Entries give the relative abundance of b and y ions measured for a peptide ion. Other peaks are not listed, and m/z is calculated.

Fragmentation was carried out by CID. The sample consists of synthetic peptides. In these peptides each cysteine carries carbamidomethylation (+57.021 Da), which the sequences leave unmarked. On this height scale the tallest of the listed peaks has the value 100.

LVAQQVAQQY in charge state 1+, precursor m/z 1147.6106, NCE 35
m/z 412.255 intensidad 5 [b4] | m/z 438.198 intensidad 3 [y3] |
m/z 509.235 intensidad 3 [y4] | m/z 540.314 intensidad 15 [b5] |
m/z 608.304 intensidad 7 [y5] | m/z 639.382 intensidad 42 [b6] |
m/z 710.420 intensidad 36 [b7] | m/z 736.362 intensidad 10 [y6] |
m/z 838.478 intensidad 69 [b8] | m/z 864.421 intensidad 8 [y7] |
m/z 935.458 intensidad 14 [y8] | m/z 966.537 intensidad 100 [b9]

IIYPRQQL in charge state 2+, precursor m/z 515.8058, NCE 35
m/z 227.175 intensidad 38 [b2] | m/z 260.160 intensidad 1 [y2] |
m/z 390.239 intensidad 27 [b3] | m/z 402.722 intensidad 75 [y6 2+] |
m/z 450.259 intensidad 18 [b7 2+] | m/z 459.264 intensidad 11 [y7 2+] |
m/z 487.292 intensidad 4 [b4] | m/z 544.320 intensidad 2 [y4] |
m/z 641.373 intensidad 72 [y5] | m/z 643.393 intensidad 3 [b5] |
m/z 771.451 intensidad 2 [b6] | m/z 804.436 intensidad 100 [y6] |
m/z 899.510 intensidad 1 [b7] | m/z 917.520 intensidad 2 [y7]

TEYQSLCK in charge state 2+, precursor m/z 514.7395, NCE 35
m/z 231.098 intensidad 34 [b2] | m/z 307.143 intensidad 5 [y2] |
m/z 394.161 intensidad 7 [b3] | m/z 399.694 intensidad 8 [y6 2+] |
m/z 420.228 intensidad 3 [y3] | m/z 507.260 intensidad 17 [y4] |
m/z 522.219 intensidad 1 [b4] | m/z 609.251 intensidad 1 [b5] |
m/z 635.318 intensidad 15 [y5] | m/z 722.336 intensidad 2 [b6] |
m/z 798.381 intensidad 100 [y6] | m/z 882.366 intensidad 3 [b7] |
m/z 927.424 intensidad 2 [y7]

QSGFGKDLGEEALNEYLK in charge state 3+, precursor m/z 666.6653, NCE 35
m/z 216.098 intensidad 2 [b2] | m/z 260.197 intensidad 9 [y2] |
m/z 276.655 intensidad 2 [y4 2+] | m/z 390.219 intensidad 9 [y6 2+] |
m/z 420.188 intensidad 5 [b4] | m/z 423.260 intensidad 20 [y3] |
m/z 425.737 intensidad 9 [y7 2+] | m/z 477.209 intensidad 5 [b5] |
m/z 490.258 intensidad 5 [y8 2+] | m/z 510.243 intensidad 4 [b10 2+] |
m/z 552.303 intensidad 16 [y4] | m/z 554.780 intensidad 4 [y9 2+] |
m/z 574.765 intensidad 16 [b11 2+] | m/z 583.290 intensidad 7 [y10 2+] |
m/z 605.304 intensidad 5 [b6] | m/z 610.283 intensidad 25 [b12 2+] |
m/z 639.832 intensidad 7 [y11 2+] | m/z 666.346 intensidad 4 [y5] |
m/z 697.346 intensidad 5 [y12 2+] | m/z 720.331 intensidad 4 [b7] |
m/z 723.847 intensidad 5 [b14 2+] | m/z 761.393 intensidad 4 [y13 2+] |
m/z 779.430 intensidad 100 [y6] | m/z 788.368 intensidad 5 [b15 2+] |
m/z 789.904 intensidad 16 [y14 2+] | m/z 833.415 intensidad 4 [b8] |
m/z 850.467 intensidad 53 [y7] | m/z 863.438 intensidad 5 [y15 2+] |
m/z 869.900 intensidad 11 [b16 2+] | m/z 890.437 intensidad 4 [b9] |
m/z 891.949 intensidad 38 [y16 2+] | m/z 926.442 intensidad 33 [b17 2+] |
m/z 935.465 intensidad 4 [y17 2+] | m/z 979.509 intensidad 27 [y8] |
m/z 1019.479 intensidad 5 [b10] | m/z 1108.552 intensidad 4 [y9] |
m/z 1165.573 intensidad 5 [y10]

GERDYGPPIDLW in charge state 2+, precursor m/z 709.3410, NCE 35
m/z 205.097 intensidad 4 [y1] | m/z 318.181 intensidad 7 [y2] |
m/z 343.172 intensidad 1 [b3] | m/z 433.208 intensidad 3 [y3] |
m/z 458.199 intensidad 4 [b4] | m/z 493.241 intensidad 3 [b9 2+] |
m/z 550.754 intensidad 34 [b10 2+] | m/z 607.296 intensidad 100 [b11 2+] |
m/z 616.309 intensidad 1 [y10 2+] | m/z 621.263 intensidad 12 [b5] |
m/z 643.345 intensidad 6 [y5] | m/z 678.284 intensidad 22 [b6] |
m/z 740.398 intensidad 18 [y6] | m/z 775.337 intensidad 4 [b7] |
m/z 797.419 intensidad 9 [y7] | m/z 960.483 intensidad 2 [y8] |
m/z 985.474 intensidad 22 [b9] | m/z 1100.501 intensidad 15 [b10] |
m/z 1213.585 intensidad 18 [b11]

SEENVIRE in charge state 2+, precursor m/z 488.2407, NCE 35
m/z 148.060 intensidad 6 [y1] | m/z 217.082 intensidad 44 [b2] |
m/z 304.162 intensidad 79 [y2] | m/z 346.124 intensidad 15 [b3] |
m/z 380.203 intensidad 11 [y6 2+] | m/z 414.714 intensidad 46 [b7 2+] |
m/z 417.246 intensidad 100 [y3] | m/z 444.725 intensidad 2 [y7 2+] |
m/z 460.167 intensidad 11 [b4] | m/z 516.314 intensidad 16 [y4] |
m/z 559.236 intensidad 48 [b5] | m/z 630.357 intensidad 28 [y5] |
m/z 672.320 intensidad 26 [b6] | m/z 759.400 intensidad 78 [y6] |
m/z 828.421 intensidad 30 [b7]

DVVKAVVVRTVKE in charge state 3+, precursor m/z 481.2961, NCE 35
m/z 148.060 intensidad 12 [y1] | m/z 188.116 intensidad 3 [y3 2+] |
m/z 215.103 intensidad 14 [b2] | m/z 276.155 intensidad 4 [y2] |
m/z 314.171 intensidad 4 [b3] | m/z 366.224 intensidad 3 [y6 2+] |
m/z 415.758 intensidad 6 [y7 2+] | m/z 442.266 intensidad 4 [b4] |
m/z 465.293 intensidad 3 [y8 2+] | m/z 476.271 intensidad 3 [y4] |
m/z 500.811 intensidad 24 [y9 2+] | m/z 513.303 intensidad 4 [b5] |
m/z 534.332 intensidad 7 [b10 2+] | m/z 564.859 intensidad 35 [y10 2+] |
m/z 583.866 intensidad 11 [b11 2+] | m/z 612.372 intensidad 10 [b6] |
m/z 614.393 intensidad 65 [y11 2+] | m/z 632.373 intensidad 4 [y5] |
m/z 647.914 intensidad 100 [b12 2+] | m/z 663.927 intensidad 1 [y12 2+] |
m/z 711.440 intensidad 3 [b7] | m/z 731.441 intensidad 6 [y6] |
m/z 830.509 intensidad 6 [y7] | m/z 929.578 intensidad 3 [y8] |
m/z 1000.615 intensidad 4 [y9] | m/z 1166.726 intensidad 1 [b11]

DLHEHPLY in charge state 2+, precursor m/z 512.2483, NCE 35
m/z 182.081 intensidad 12 [y1] | m/z 229.118 intensidad 2 [b2] |
m/z 295.165 intensidad 5 [y2] | m/z 365.169 intensidad 20 [b6 2+] |
m/z 366.177 intensidad 9 [b3] | m/z 392.218 intensidad 42 [y3] |
m/z 398.193 intensidad 44 [y6 2+] | m/z 421.711 intensidad 100 [b7 2+] |
m/z 454.735 intensidad 24 [y7 2+] | m/z 495.220 intensidad 21 [b4] |
m/z 529.277 intensidad 3 [y4] | m/z 632.279 intensidad 56 [b5] |
m/z 658.320 intensidad 11 [y5] | m/z 729.331 intensidad 5 [b6] |
m/z 795.378 intensidad 13 [y6] | m/z 842.416 intensidad 17 [b7]

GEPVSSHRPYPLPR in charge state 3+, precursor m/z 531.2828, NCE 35
m/z 187.071 intensidad 5 [b2] | m/z 561.812 intensidad 5 [y9 2+] |
m/z 605.328 intensidad 18 [y10 2+] | m/z 654.862 intensidad 8 [y11 2+] |
m/z 703.389 intensidad 100 [y12 2+]

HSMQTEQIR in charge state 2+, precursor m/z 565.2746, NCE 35
m/z 175.119 intensidad 6 [y1] | m/z 225.098 intensidad 40 [b2] |
m/z 288.203 intensidad 5 [y2] | m/z 356.139 intensidad 7 [b3] |
m/z 387.709 intensidad 1 [y6 2+] | m/z 416.262 intensidad 16 [y3] |
m/z 421.677 intensidad 1 [b7 2+] | m/z 453.229 intensidad 3 [y7 2+] |
m/z 484.197 intensidad 12 [b4] | m/z 496.745 intensidad 2 [y8 2+] |
m/z 545.304 intensidad 11 [y4] | m/z 585.245 intensidad 3 [b5] |
m/z 646.352 intensidad 28 [y5] | m/z 714.288 intensidad 8 [b6] |
m/z 774.410 intensidad 37 [y6] | m/z 842.346 intensidad 7 [b7] |
m/z 905.451 intensidad 100 [y7] | m/z 955.430 intensidad 13 [b8] |
m/z 992.483 intensidad 80 [y8]

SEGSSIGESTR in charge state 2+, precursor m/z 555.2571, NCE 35
m/z 175.119 intensidad 2 [y1] | m/z 217.082 intensidad 27 [b2] |
m/z 274.103 intensidad 9 [b3] | m/z 275.135 intensidad 1 [y5 2+] |
m/z 276.167 intensidad 4 [y2] | m/z 361.135 intensidad 5 [b4] |
m/z 363.199 intensidad 30 [y3] | m/z 375.193 intensidad 2 [y7 2+] |
m/z 447.220 intensidad 11 [y9 2+] | m/z 448.167 intensidad 14 [b5] |
m/z 492.241 intensidad 13 [y4] | m/z 511.741 intensidad 4 [y10 2+] |
m/z 549.263 intensidad 100 [y5] | m/z 561.251 intensidad 1 [b6] |
m/z 618.273 intensidad 2 [b7] | m/z 662.347 intensidad 66 [y6] |
m/z 747.316 intensidad 7 [b8] | m/z 749.379 intensidad 31 [y7] |
m/z 834.348 intensidad 2 [b9] | m/z 836.411 intensidad 13 [y8] |
m/z 893.432 intensidad 87 [y9] | m/z 935.395 intensidad 2 [b10]

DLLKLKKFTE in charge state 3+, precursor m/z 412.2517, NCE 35
m/z 148.060 intensidad 2 [y1] | m/z 229.118 intensidad 4 [b2] |
m/z 383.229 intensidad 2 [y6 2+] | m/z 447.276 intensidad 7 [y7 2+] |
m/z 503.818 intensidad 100 [y8 2+] | m/z 524.271 intensidad 2 [y4] |
m/z 544.347 intensidad 5 [b9 2+] | m/z 560.360 intensidad 7 [y9 2+] |
m/z 765.451 intensidad 3 [y6]